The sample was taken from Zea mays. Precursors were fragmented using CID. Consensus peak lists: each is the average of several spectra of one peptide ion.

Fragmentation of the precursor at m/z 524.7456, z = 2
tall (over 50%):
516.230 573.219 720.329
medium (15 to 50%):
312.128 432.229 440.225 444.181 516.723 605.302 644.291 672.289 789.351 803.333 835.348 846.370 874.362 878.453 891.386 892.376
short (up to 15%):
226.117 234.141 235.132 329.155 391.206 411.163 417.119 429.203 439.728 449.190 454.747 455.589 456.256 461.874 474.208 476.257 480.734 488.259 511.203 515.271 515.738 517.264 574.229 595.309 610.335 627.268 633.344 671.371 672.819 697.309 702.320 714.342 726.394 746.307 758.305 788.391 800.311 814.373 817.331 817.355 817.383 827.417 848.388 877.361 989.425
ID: RGN(deam)DEVMAR, 99%
PTMs: deamidation on N3 | Molecular formula: C40H69N15O16S | Theoretical neutral mass: 1047.4767 Da | Intensity explained: 59% | Bond coverage: 8 of 8 | Residues the ladder does not order: none
Matched peaks: 312.13 (b3-NH3), 329.16 (b3), 417.12 (int GN(deam)DE), 444.18 (b4), 476.26 (y4), 515.74 (parent-H2O 2+), 516.23 (parent-NH3 2+), 516.72 (parent-NH3 2+ isotope), 573.22 (b5), 574.23 (b5 isotope), 605.30 (y5), 644.29 (a6), 672.29 (b6), 702.32 (y6-H2O), 720.33 (y6), 803.33 (b7), 817.36 (y7-H2O), 835.35 (y7), 846.37 (a8), 874.36 (b8), 892.38 (y8)